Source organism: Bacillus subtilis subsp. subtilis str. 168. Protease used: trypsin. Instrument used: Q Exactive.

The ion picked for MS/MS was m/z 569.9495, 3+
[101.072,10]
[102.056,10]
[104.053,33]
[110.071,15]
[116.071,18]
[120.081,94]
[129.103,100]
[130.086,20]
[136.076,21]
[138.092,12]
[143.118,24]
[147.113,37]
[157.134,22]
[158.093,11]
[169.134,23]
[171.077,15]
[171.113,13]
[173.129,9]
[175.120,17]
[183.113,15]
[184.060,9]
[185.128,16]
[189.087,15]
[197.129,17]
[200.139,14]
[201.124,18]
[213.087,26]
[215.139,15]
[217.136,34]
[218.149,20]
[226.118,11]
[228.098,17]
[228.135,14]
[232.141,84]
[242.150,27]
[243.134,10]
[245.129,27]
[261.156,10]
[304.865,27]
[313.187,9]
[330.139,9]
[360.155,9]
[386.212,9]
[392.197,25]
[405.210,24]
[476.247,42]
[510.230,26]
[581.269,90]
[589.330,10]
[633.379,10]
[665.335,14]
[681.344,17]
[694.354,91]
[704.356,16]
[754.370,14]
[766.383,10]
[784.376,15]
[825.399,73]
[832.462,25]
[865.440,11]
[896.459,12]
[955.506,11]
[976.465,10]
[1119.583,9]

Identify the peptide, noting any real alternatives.
* QVIEAENVMIAYDGR	99%

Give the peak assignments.
694.354 -> y6; 581.269 -> y5; 232.141 -> y2; 825.399 -> y7; 104.053 -> imm. M; 510.230 -> y4; 136.076 -> imm. Y; 175.120 -> y1; 228.135 -> b2; 200.139 -> a2; 158.093 -> y1-NH3; 865.440 -> b8-H2O; 101.072 -> a1; 102.056 -> imm. E; 330.139 -> y3-NH3